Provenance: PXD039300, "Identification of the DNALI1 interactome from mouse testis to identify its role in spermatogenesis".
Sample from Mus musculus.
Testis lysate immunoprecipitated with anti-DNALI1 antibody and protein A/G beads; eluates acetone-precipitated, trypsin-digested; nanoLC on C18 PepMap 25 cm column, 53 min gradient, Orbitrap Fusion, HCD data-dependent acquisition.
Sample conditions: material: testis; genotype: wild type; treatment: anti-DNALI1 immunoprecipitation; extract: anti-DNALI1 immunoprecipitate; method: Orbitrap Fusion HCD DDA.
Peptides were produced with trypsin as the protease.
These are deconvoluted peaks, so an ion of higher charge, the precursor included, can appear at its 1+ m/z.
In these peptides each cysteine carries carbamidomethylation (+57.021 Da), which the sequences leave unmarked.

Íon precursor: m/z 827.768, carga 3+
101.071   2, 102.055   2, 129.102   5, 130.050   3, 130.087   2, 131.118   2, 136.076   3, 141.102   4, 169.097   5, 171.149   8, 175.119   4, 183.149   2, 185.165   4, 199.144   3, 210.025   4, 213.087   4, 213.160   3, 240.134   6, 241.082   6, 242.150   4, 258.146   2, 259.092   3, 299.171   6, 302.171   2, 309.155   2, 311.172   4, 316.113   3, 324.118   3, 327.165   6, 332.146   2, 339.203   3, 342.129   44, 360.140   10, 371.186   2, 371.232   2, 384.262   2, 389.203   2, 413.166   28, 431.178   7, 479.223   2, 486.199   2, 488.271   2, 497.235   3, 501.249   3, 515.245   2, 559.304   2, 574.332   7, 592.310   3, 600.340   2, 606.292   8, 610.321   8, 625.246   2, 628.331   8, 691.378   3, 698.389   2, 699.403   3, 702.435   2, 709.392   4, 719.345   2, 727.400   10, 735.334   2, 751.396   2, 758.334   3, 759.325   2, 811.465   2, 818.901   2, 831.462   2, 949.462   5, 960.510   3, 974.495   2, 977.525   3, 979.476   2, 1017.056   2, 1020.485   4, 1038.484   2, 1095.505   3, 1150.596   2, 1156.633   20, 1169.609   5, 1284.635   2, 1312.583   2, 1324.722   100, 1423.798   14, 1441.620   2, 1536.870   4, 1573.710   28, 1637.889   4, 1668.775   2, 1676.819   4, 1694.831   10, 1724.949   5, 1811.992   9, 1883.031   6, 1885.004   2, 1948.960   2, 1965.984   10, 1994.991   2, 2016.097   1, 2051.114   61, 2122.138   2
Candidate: (ac)-SETAPAASSTLVPAPVEEKPSSKR
Match probability: 0.99
Next best: none
PTMs: acetylation on the N-terminus; Calculated monoisotopic mass: 2480.2758 Da; Intensity explained: 62%; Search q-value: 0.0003; Source protein: H1.6 linker histone, cluster member (H1f6, I7HFT9); Residues: 2-25; Observed mass: 2480.282 Da
Assigned peaks:
y1	175.119
y5	574.332
y6	702.435
y7	831.462
y8	960.510
y10	1156.633
y12	1324.722
y13	1423.798
y14	1536.870
y16	1724.949
y17	1811.992
y18	1883.031
y19++	977.525
y20	2051.114
y21	2122.138
b1	130.050
b2	259.092
b3	360.140
b4	431.178
y20-H2O++	1017.056
b2-H2O	241.082
b3-H2O	342.129
b4-H2O	413.166
a1	102.055
a3	332.146
int AP-CO	141.102
int AP	169.097
int LV-CO	185.165
int LV	213.160
int APA	240.134
int EK	258.146
int STL	302.171
int APAA	311.172
int PAAS	327.165
int SSTL	389.203
int PAASST	515.245